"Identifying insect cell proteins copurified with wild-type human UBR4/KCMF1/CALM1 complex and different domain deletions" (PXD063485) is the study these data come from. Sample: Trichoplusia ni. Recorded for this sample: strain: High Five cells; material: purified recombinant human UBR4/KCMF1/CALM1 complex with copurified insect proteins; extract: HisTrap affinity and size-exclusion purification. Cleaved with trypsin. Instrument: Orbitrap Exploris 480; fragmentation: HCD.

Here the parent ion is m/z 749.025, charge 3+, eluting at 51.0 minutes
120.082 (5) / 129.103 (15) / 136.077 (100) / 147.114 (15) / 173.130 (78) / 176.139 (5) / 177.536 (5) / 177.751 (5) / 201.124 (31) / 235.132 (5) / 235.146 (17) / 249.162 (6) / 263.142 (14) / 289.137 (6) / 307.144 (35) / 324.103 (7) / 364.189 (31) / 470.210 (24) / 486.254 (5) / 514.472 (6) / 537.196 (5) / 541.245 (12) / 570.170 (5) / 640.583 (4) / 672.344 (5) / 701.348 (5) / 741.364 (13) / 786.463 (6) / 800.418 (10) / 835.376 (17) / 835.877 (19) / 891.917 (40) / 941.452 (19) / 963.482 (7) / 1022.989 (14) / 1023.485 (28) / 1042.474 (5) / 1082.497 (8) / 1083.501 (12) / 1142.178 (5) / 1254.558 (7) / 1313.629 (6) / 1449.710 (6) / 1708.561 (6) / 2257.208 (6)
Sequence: SLYVLNMARDPEDSLAYC[+57.0215]K
Assignment confidence: 99%
Alternative assignments: none
Modifications: carbamidomethylation on C18 | Chemical formula: C97H153N25O32S2 | Theoretical neutral mass: 2244.0555 Da | Matched intensity: 79% | Backbone bonds with an ion: 10 of 18 | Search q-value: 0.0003 | Protein match: Enhancer of mRNA-decapping protein 4 isoform X1 (LOC113501101, A0A7E5WB31) | Protein's organism: Trichoplusia ni | Observed mass: 2244.053 Da | Residues the ladder does not order: S1-L2, N6-D10, P11-D13, S14-L15
Fragment assignments: 129.103 [y1-H2O] | 136.077 [Imm-Y] | 147.114 [y1] | 173.130 [a2] | 201.124 [b2] | 235.146 [int. YV-CO] | 263.142 [int. YV] | 289.137 [y2-H2O] | 307.144 [y2] | 324.103 [int. YC[+57.0215]] | 364.189 [b3] | 470.210 [y3] | 541.245 [y4] | 741.364 [y6] | 835.376 [y14^2] | 835.877 [y14^2+i] | 891.917 [y15^2] | 941.452 [y16^2] | 1022.989 [y17^2] | 1023.485 [y17^2+i] | 1082.497 [y9]